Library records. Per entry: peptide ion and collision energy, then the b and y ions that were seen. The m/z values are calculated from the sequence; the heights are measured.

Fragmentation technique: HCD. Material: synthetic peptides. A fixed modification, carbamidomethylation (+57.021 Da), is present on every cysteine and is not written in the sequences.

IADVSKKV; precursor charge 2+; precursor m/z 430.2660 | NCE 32
118.086 = 6 <y1+>;
185.128 = 44 <b2+>;
246.181 = 33 <y2+>;
280.692 = 5 <y5++>;
300.155 = 27 <b3+>;
338.205 = 10 <y6++>;
373.724 = 22 <y7++>;
374.276 = 18 <y3+>;
461.308 = 37 <y4+>;
486.256 = 2 <b5+>;
560.377 = 35 <y5+>;
675.404 = 77 <y6+>;
742.446 = 3 <b7+>;
746.441 = 100 <y7+>

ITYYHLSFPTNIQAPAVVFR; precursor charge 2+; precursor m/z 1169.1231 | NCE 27
322.187 = 7 <y2+>;
421.256 = 7 <y3+>;
678.325 = 40 <b5+>;
688.414 = 27 <y6+>;
759.451 = 13 <y7+>;
791.409 = 53 <b6+>;
878.441 = 27 <b7+>;
887.510 = 13 <y8+>;
898.994 = 27 <y16++>;
980.526 = 13 <y17++>;
1025.509 = 33 <b8+>;
1062.057 = 7 <y18++>;
1312.737 = 100 <y12+>;
1450.737 = 7 <b12+>;
1459.806 = 27 <y13+>;
1546.838 = 53 <y14+>;
1649.832 = 13 <b14+>;
1659.922 = 27 <y15+>

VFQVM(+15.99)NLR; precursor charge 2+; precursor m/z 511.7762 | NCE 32
175.119 = 16 <y1+>;
247.144 = 31 <b2+>;
275.144 = 4 <y4++>;
288.203 = 8 <y2+>;
324.679 = 3 <y5++>;
375.203 = 20 <b3+>;
388.708 = 5 <y6++>;
402.246 = 20 <y3+>;
462.242 = 14 <y7++>;
474.271 = 2 <b4+>;
549.281 = 43 <y4+>;
648.350 = 92 <y5+>;
776.408 = 100 <y6+>;
923.477 = 20 <y7+>

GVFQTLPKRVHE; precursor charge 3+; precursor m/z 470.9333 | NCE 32
148.060 = 34 <y1+>;
157.097 = 23 <b2+>;
285.119 = 11 <y2+>;
383.222 = 50 <y6++>;
384.188 = 3 <y3+>;
439.764 = 7 <y7++>;
490.288 = 38 <y8++>;
540.289 = 5 <y4+>;
554.317 = 47 <y9++>;
563.840 = 6 <b10++>;
627.851 = 100 <y10++>;
668.384 = 5 <y5+>;
765.437 = 82 <y6+>;
871.504 = 2 <b8+>;
878.521 = 16 <y7+>;
979.568 = 34 <y8+>

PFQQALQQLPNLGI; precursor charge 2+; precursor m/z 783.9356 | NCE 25
132.102 = 4 <y1+>;
189.123 = 5 <y2+>;
302.207 = 10 <y3+>;
373.187 = 16 <b3+>;
501.246 = 11 <b4+>;
513.303 = 100 <y5+>;
572.283 = 14 <b5+>;
626.387 = 16 <y6+>;
685.367 = 27 <b6+>;
813.425 = 14 <b7+>;
882.504 = 8 <y8+>;
941.484 = 37 <b8+>;
1054.568 = 73 <b9+>;
1265.664 = 10 <b11+>

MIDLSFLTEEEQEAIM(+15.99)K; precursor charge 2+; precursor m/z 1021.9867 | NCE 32
147.113 = 2 <y1+>;
245.132 = 26 <b2+>;
294.148 = 34 <y2+>;
360.159 = 100 <b3+>;
407.232 = 17 <y3+>;
473.243 = 11 <b4+>;
478.269 = 28 <y4+>;
560.275 = 10 <b5+>;
607.312 = 12 <y5+>;
707.343 = 12 <b6+>;
735.371 = 8 <y6+>;
864.413 = 13 <y7+>;
993.456 = 12 <y8+>;
1122.498 = 18 <y9+>;
1223.546 = 32 <y10+>;
1483.698 = 12 <y12+>;
1570.730 = 8 <y13+>

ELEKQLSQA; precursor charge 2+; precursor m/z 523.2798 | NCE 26
218.114 = 70 <y2+>;
243.134 = 96 <b2+>;
305.146 = 41 <y3+>;
478.756 = 37 <b8++>;
674.383 = 37 <y6+>;
741.414 = 33 <b6+>;
803.426 = 100 <y7+>;
828.446 = 100 <b7+>

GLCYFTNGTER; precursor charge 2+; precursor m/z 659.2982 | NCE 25
171.113 = 10 <b2+>;
175.119 = 4 <y1+>;
304.162 = 4 <y2+>;
331.143 = 61 <b3+>;
405.209 = 4 <y3+>;
462.231 = 16 <y4+>;
494.207 = 7 <b4+>;
574.245 = 82 <y9++>;
576.274 = 26 <y5+>;
630.788 = 2 <y10++>;
641.275 = 8 <b5+>;
677.321 = 71 <y6+>;
742.323 = 3 <b6+>;
824.390 = 100 <y7+>;
987.453 = 87 <y8+>;
1147.484 = 26 <y9+>

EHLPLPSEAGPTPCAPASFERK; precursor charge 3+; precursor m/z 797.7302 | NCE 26
267.109 = 34 <b2+>;
303.214 = 2 <y2+>;
380.193 = 52 <b3+>;
417.727 = 5 <y7++>;
453.246 = 2 <y8++>;
579.325 = 1 <y4+>;
581.787 = 25 <y10++>;
590.330 = 8 <b5+>;
615.312 = 2 <b12++>;
666.357 = 2 <y5+>;
680.838 = 4 <y12++>;
709.348 = 5 <y13++>;
737.394 = 2 <y6+>;
744.867 = 3 <y14++>;
779.372 = 3 <b15++>;
809.388 = 2 <y15++>;
834.447 = 20 <y7+>;
901.431 = 30 <y17++>;
903.457 = 3 <b8+>;
905.484 = 5 <y8+>;
957.973 = 3 <y18++>;
974.494 = 4 <b9+>;
1006.499 = 100 <y19++>;
1031.516 = 9 <b10+>;
1063.041 = 22 <y20++>;
1065.515 = 3 <y9+>;
1162.567 = 21 <y10+>;
1229.616 = 7 <b12+>;
1263.615 = 1 <y11+>;
1360.668 = 4 <y12+>;
1417.689 = 3 <y13+>;
1488.726 = 2 <y14+>;
1557.737 = 1 <b15+>